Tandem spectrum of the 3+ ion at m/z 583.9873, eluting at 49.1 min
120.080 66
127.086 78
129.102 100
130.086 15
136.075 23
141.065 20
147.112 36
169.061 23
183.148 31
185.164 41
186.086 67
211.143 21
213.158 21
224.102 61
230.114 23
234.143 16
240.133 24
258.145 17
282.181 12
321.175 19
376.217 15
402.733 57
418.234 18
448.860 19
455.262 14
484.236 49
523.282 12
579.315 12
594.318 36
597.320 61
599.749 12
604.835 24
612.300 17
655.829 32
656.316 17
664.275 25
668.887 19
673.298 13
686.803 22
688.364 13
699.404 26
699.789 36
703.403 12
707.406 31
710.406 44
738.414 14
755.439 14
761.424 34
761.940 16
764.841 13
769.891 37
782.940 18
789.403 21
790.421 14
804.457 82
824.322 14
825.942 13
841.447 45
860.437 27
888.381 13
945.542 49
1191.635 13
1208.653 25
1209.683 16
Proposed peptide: ANVEKPVK[Carbamyl]MLIYSSK
Probability correct: 90%
Modified residues: carbamylation on K8 | Calculated monoisotopic mass: 1748.9495 Da | Precursor mass error: -5.4 ppm | Matched intensity: 35% | Backbone bonds with an ion: 11 of 14 | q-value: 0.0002 | Protein's organism: Homo sapiens | Observed mass: 1748.940 Da
Peak annotations:
  129.102 y1-H2O
  130.086 y1-NH3
  136.075 imm. Y
  147.112 y1
  169.061 b2-NH3
  186.086 b2
  234.143 y2
  321.175 y3
  455.262 b8^2
  484.236 y4
  579.315 y5-H2O
  597.320 y5
  604.835 y10^2
  668.887 y11^2
  710.406 y6
  738.414 b7
  782.940 y13^2
  841.447 y7
  1191.635 y10-NH3
  1208.653 y10

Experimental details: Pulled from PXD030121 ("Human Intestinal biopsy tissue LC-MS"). The sample was obtained from Homo sapiens. Conditions of this sample: material: colon biopsy tissue; clinical group: severe ulcerative colitis; treatment: none (no infliximab history). The protease used was trypsin. For these measurements the instrument was Orbitrap Exploris 480 and fragmentation was done by HCD.